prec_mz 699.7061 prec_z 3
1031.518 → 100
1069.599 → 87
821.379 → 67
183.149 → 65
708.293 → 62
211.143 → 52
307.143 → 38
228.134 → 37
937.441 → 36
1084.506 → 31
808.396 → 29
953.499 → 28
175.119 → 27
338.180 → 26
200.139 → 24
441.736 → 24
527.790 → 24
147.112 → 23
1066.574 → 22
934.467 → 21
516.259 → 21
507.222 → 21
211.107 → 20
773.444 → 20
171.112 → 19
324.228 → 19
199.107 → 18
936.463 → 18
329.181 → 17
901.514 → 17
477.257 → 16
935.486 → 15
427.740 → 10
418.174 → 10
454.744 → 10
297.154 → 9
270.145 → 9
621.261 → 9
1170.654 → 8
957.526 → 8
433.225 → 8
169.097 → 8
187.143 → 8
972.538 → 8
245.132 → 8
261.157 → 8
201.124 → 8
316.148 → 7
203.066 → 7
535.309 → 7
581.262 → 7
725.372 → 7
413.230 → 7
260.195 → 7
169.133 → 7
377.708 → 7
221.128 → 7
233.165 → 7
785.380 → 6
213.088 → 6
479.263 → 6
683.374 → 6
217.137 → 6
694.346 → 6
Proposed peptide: TPDKLQQAALPLLSNAEC[Carbamidomethyl]K
Confidence in the match: 0.99
Mods: carbamidomethylation on C18
Molecular formula: C90H153N25O30S
Intensity explained: 54%
Bonds covered: 12 of 18
Precursor neutral mass: 2096.096 Da
Residues whose order the peaks leave open: T1-P2, D3-Q6, Q7-A8, A16-E17
What each peak is: 1031.518 y9, 821.379 y7, 183.149 internal LP-CO, 708.293 y6, 211.143 internal LP, 307.143 y2, 953.499 b9, 441.736 b8 2+, 147.112 y1, 1066.574 b10, 934.467 y8, 516.259 y9 2+, 507.222 y4, 171.112 a2, 324.228 internal LPL, 199.107 b2, 936.463 b9-NH3, 477.257 b9 2+, 935.486 b9-H2O, 418.174 y3-H2O, 621.261 y5, 433.225 b8-NH3 2+, 201.124 internal LS, 213.088 internal PD, 683.374 b6

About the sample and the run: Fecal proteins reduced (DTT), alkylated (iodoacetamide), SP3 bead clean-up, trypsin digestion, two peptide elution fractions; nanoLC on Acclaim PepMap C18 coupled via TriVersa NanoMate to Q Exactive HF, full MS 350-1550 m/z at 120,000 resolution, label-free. Conditions of this sample: organism: human gut metagenome; material: feces. Digestion of the proteins employed trypsin. Measurements were performed with Q Exactive HF as the instrument.